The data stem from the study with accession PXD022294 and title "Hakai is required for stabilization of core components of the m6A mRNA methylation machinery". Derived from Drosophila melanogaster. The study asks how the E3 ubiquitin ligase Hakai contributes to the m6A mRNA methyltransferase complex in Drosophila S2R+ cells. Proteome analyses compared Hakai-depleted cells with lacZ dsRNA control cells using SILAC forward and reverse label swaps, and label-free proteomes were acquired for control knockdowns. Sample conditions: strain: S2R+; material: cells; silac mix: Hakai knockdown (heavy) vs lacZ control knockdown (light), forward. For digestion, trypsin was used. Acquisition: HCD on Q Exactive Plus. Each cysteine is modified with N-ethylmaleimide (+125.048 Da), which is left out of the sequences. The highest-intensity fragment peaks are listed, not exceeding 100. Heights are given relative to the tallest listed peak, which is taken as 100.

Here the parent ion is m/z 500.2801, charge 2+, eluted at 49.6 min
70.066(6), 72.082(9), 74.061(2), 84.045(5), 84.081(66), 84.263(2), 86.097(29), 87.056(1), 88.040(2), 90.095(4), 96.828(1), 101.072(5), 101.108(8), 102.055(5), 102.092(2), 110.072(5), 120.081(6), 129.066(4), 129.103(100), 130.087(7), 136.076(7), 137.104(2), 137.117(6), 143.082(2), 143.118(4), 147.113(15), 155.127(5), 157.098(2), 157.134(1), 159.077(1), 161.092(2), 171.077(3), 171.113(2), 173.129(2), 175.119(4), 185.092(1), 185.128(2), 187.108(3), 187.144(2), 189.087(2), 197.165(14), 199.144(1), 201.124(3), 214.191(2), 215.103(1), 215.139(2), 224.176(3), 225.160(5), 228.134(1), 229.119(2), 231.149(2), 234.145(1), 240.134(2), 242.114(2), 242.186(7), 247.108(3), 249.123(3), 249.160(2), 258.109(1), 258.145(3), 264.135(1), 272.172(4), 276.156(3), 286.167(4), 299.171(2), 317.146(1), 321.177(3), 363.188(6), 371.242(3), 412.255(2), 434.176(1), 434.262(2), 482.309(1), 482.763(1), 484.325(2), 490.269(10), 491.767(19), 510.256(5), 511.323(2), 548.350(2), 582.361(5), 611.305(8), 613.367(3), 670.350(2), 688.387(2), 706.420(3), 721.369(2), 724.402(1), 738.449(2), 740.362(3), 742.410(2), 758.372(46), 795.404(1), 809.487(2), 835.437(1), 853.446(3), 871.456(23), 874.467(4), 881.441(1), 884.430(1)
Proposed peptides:
1. KIFTFSEK	0.99
Calculated mass: 998.5437 Da
Precursor mass error: +2.0 ppm
Explained intensity: 65%
Species: Drosophila melanogaster
Measured neutral mass: 998.546 Da
Order not shown by the fragments: none
Peak labels: y1 (147.113); y2 (276.156); y3 (363.188); y4 (510.256); y5 (611.305); y6 (758.372); y7 (871.456); b2 (242.186); b6 (724.402); b7 (853.446); y1-H2O (129.103); y1-NH3 (130.087); y2-H2O (258.145); y6-H2O (740.362); b2-H2O (224.176); b2-NH3 (225.160); b3-H2O (371.242); b7-H2O (835.437); a1 (101.108); a2 (214.191); p-NH3(2+) (491.767); Imm-T (74.061); Imm-E-H2O (84.045); Imm-K-NH3 (84.081); Imm-L/I (86.097); Imm-E (102.055); Imm-F (120.081)